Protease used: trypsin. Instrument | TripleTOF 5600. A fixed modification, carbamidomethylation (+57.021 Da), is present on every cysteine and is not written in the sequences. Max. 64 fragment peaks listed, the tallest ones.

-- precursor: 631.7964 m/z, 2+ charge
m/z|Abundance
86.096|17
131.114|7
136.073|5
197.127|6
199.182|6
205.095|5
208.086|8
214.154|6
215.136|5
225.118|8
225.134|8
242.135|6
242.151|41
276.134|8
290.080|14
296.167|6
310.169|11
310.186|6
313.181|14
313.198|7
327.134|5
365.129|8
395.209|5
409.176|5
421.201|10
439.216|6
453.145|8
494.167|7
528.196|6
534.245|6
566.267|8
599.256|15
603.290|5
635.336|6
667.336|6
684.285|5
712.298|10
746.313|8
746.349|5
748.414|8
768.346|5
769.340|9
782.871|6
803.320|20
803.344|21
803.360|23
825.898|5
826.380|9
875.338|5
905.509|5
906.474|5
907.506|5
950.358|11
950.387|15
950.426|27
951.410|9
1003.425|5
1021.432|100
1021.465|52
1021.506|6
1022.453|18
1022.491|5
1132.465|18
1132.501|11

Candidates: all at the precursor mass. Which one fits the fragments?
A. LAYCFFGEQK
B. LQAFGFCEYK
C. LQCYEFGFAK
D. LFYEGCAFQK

B, peptide LQAFGFCEYK.

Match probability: 99%
Fragment annotation:
86.10,L/I immonium
214.15,a2
242.15,b2
276.13,int. AFG
313.18,b3
365.13,int. GFC
421.20,y3-H2O
439.22,y3
453.15,int. CEY
494.17,int. GFCE
599.26,y4
746.31,y5
803.34,y6
950.43,y7
1003.43,y8-H2O
1021.43,y8
1132.47,y9-NH3